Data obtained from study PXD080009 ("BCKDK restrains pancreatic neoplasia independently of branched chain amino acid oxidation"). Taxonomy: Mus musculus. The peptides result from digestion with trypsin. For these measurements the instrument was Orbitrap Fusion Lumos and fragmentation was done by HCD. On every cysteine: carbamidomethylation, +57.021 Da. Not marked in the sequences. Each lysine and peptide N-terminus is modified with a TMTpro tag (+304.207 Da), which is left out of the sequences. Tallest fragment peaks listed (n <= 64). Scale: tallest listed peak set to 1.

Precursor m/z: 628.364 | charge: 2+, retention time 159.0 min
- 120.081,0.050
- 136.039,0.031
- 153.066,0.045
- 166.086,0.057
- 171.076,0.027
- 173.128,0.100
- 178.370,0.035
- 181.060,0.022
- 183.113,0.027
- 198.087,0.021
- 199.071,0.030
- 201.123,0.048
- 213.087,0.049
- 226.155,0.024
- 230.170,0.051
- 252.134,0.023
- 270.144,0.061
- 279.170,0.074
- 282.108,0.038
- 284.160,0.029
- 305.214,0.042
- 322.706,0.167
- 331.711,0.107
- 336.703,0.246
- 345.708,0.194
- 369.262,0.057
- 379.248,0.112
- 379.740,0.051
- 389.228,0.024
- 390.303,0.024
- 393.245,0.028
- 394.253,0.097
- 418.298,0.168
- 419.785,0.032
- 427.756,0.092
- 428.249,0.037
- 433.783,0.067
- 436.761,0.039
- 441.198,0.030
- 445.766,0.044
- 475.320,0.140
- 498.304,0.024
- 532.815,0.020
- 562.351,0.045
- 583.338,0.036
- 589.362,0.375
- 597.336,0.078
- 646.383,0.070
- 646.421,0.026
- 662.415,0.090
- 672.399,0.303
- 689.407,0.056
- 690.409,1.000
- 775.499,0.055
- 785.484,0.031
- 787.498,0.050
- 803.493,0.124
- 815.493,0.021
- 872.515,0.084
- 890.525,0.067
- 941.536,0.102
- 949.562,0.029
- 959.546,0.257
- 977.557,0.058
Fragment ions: y1 +F 166.086, y2 +L 279.170, b1 +L 418.298, b2 +G 475.320, b3 +N 589.362, b4 +T 690.409, b5 +I 803.493, b6 +S 890.525, b7 +S 977.557, b4-H2O 672.399, b5-H2O 785.484, b6-H2O 872.515, b7-H2O 959.546, a1 390.303, a4 662.415, a5 775.499, a7 949.562, internal IS-CO 173.128, internal IS-H2O 183.113, internal IS 201.123, F immonium 120.081, whole tag 305.214
Possible identities: {"LGNTISSLF": 0.99}
Formula: C51[13C]7H95N11[15N]2O17 | Bonds covered: 8 of 8 | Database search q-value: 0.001 | Termini: one end was not made by the enzyme | Residues whose order the peaks leave open: none